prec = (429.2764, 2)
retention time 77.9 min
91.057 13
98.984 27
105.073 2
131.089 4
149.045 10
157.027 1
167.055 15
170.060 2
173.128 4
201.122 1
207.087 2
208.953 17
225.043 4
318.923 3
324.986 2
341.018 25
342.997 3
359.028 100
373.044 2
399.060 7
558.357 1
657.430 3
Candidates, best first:
* TVVALGLGK (0.90)
Modifications: none | Elemental formula: C39H72N10O11 | Monoisotopic mass: 856.5382 Da | Precursor mass error: +0.1 ppm | Bond coverage: 2 of 8 | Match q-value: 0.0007 | Protein: Large ribosomal subunit protein uL30 (rpmD, Q04ML8) | Location: 22-30
Ion assignments:
m/z 558.357: y6
m/z 657.430: y7
m/z 201.122: b2
m/z 173.128: a2

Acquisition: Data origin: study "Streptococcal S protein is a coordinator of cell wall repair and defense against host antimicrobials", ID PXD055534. Sample source (organism): Streptococcus pneumoniae D39. Sample conditions: strain: D39; material: cell lysate; medium: C+Y medium; time: exponential phase (OD600 0.2); extract: GFP-Trap pull-down. Peptides were generated by digestion with trypsin. Source instrument: Orbitrap Exploris 480.